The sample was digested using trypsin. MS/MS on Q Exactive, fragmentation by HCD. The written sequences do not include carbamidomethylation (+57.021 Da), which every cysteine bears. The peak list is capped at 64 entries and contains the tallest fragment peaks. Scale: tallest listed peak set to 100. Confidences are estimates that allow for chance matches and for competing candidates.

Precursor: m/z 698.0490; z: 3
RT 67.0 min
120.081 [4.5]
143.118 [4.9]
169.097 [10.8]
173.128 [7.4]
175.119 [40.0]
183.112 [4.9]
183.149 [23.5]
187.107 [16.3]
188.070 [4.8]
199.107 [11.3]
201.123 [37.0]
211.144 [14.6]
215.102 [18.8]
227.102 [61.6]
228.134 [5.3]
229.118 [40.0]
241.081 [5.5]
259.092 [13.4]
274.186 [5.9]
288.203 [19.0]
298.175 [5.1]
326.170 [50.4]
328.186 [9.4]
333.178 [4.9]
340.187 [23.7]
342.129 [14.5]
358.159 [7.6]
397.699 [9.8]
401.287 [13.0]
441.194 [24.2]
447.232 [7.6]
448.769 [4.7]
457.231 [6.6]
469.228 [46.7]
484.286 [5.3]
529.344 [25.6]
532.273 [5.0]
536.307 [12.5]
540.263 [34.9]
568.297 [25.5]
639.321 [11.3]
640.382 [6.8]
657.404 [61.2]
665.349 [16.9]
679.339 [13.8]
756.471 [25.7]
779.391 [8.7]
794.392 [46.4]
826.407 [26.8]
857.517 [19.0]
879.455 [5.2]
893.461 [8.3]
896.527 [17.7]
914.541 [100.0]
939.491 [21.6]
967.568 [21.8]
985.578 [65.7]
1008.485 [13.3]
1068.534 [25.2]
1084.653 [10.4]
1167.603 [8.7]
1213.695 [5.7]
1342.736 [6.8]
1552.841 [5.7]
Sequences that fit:
#1 VDPEVPIEEVAGTVQQLIR | very strong, 99%
PTMs: none
Formula: C92H154N24O31
Precursor mass error: +1.9 ppm
Order not shown by the fragments: V1-D2, P3-E4, P6-I7
Identified fragments:
173.128  int(TV-CO)
175.119  y1
183.112  int(TV-H2O)
183.149  int(PI-CO)
187.107  a2
199.107  int(PE-CO)
201.123  int(TV)
211.144  int(PI)
215.102  b2
227.102  int(PE)
228.134  int(VQ)
229.118  int(EV)
241.081  int(EE-H2O)
259.092  int(EE)
288.203  y2
326.170  int(PEV)
340.187  int(PIE)
342.129  int(DPE)
358.159  int(EEV)
401.287  y3
441.194  b4
448.769  y8-H2O^2+
469.228  int(PIEE)
484.286  y9-H2O^2+
529.344  y4
536.307  int(PEVPI)
540.263  b5
568.297  int(PIEEV)
640.382  y5-NH3
657.404  y5
665.349  int(PEVPIE)
756.471  y6
857.517  y7
879.455  b8
896.527  y8-H2O
914.541  y8
967.568  y9-H2O
985.578  y9
1008.485  b9
1084.653  y10
1213.695  y11
1342.736  y12